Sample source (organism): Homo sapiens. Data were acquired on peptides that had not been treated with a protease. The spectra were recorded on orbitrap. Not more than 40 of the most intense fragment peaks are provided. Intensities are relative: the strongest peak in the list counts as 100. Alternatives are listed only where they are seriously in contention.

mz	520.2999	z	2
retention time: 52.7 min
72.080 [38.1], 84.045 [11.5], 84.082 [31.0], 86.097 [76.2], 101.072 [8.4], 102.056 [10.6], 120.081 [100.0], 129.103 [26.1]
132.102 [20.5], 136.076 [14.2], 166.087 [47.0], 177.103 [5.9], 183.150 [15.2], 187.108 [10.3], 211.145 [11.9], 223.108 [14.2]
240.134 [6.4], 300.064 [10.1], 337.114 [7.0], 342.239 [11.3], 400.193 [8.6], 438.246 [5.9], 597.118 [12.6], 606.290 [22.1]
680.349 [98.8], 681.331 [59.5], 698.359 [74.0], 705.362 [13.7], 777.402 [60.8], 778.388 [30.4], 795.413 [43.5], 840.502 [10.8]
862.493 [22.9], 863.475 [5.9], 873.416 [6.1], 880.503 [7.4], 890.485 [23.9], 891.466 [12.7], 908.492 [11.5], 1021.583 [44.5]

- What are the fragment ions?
  y1 132.102
y3 342.239
y7 840.502
b6 698.359
b7 795.413
b8 908.492
b4-NH3 438.246
b6-H2O 680.349
b6-NH3 681.331
b7-H2O 777.402
b7-NH3 778.388
b8-H2O 890.485
b8-NH3 891.466
a1 101.072
a8 880.503
internal PL-CO 183.150
internal PL 211.145
internal RQD 400.193
immonium V 72.080
immonium Q-NH3 84.045
immonium L/I 86.097

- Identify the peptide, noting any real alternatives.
  QAVRQDPLL
How sure: secure

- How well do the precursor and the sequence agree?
  Calc. m/z 520.2984, error +2.9 ppm.

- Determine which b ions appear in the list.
  b6, b7 and b8.

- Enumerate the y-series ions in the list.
  y1, y3 and y7.